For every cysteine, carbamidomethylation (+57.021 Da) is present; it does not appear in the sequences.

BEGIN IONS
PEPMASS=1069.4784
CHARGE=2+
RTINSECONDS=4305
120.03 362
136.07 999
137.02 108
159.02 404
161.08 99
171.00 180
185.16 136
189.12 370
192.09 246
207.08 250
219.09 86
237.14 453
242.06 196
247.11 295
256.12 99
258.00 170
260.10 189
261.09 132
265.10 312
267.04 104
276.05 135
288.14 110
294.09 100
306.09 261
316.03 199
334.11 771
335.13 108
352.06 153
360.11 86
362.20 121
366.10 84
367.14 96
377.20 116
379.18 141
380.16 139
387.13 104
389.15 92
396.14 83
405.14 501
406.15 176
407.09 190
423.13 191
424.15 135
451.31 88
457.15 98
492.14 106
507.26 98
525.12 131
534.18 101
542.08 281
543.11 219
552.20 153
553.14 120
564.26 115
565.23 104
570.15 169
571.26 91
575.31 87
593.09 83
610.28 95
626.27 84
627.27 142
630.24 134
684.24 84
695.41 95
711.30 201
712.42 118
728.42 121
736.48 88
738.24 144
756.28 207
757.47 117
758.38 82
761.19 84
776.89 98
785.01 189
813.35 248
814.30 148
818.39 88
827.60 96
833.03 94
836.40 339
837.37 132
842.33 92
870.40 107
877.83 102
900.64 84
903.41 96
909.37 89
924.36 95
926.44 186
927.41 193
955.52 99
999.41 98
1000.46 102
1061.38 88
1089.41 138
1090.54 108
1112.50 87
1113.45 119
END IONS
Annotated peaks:
- 334.11: b3-H2O
- 405.14: b4-H2O
- 237.14: a2
- 159.02: immonium W
- 189.12: y2-H2O
- 120.03: immonium F
- 836.40: y7
- 265.10: b2
- 247.11: b2-H2O
- 207.08: y2
- 813.35: b7
- 756.28: b6
- 423.13: b4
- 785.01: y13²⁺ or b13²⁺
- 406.15: b4-H2O iso1
- 570.15: b5 or y5
- 552.20: b5-H2O
- 352.06: b3
- 814.30: b7 iso1
- 738.24: b6-H2O
- 837.37: y7 iso1
- 757.47: b6 iso1
- 294.09: y3
- 457.15: y4
- 924.36: b8-H2O
- 818.39: y7-H2O
Proposed peptide: YTSAFWGENFVHELYSTS
Posterior probability: 99%
Not ruled out: none
PTMs: none | Calculated monoisotopic mass: 2136.9429 Da | Precursor mass error: -0.3 ppm | Explained intensity: 39% | Protein: Alpha,alpha-trehalose-phosphate synthase [UDP-forming] 56 kDa subunit (TPS1, Q00764) | Residues: 467-484 | Protein's organism: Saccharomyces cerevisiae | Observed mass: 2136.942 Da | Cleavage: one end was not made by the enzyme | Stretches of unproven order: Y1-T2, F5-W6, E8-V11, H12-L14, T17-S18

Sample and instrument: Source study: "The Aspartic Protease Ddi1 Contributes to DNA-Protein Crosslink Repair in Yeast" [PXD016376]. Organism of origin: Saccharomyces cerevisiae. The study asks whether the conserved aspartic protease Ddi1 helps repair DNA-protein crosslinks in budding yeast. Chromatin from yeast lacking WSS1 and DDI1, complemented with either wild-type DDI1 or the protease-dead ddi1-D220A and treated with hydroxyurea, was compared by SILAC proteomics. Sample details: material: chromatin fraction. Digestion enzyme: trypsin. Data were collected with HCD fragmentation on Orbitrap Fusion. MS2 resolution: low (0.5 m/z tolerance).